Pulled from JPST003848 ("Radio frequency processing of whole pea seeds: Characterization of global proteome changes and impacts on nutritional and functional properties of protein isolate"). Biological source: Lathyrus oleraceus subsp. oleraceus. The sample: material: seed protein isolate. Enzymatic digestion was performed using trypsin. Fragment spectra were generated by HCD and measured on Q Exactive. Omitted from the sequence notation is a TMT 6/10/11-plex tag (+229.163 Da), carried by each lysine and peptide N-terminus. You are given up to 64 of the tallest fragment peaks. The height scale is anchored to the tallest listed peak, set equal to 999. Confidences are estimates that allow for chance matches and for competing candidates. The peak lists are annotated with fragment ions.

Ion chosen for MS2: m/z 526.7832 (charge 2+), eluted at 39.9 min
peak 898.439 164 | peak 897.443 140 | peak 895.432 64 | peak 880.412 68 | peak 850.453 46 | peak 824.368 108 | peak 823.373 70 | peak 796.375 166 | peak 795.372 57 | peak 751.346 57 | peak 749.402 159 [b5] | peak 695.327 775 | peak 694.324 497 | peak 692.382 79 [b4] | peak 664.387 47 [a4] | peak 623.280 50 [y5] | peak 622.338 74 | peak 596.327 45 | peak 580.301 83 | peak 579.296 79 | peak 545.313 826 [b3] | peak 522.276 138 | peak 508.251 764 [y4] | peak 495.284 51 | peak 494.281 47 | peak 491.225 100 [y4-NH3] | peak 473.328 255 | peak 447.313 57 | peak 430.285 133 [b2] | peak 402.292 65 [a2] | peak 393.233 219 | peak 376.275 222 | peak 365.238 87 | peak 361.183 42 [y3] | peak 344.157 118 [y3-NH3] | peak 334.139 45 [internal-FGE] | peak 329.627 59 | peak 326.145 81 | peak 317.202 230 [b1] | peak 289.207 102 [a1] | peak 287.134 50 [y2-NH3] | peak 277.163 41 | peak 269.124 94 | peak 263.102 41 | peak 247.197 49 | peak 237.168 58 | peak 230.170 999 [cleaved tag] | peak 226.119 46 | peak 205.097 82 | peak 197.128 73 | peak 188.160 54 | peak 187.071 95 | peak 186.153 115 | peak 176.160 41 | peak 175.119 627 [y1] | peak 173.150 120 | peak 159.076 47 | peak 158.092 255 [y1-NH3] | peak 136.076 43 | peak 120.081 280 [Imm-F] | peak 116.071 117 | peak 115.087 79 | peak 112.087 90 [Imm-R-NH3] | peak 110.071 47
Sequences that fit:
1. SLDFGER [99%]
Molecular formula: C43[13C]4H74N11[15N]O15
Calculated monoisotopic mass: 1051.5501 Da
Precursor mass error: +1.6 ppm
Backbone bonds with an ion: 6 of 6
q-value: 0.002
Order not shown by the fragments: none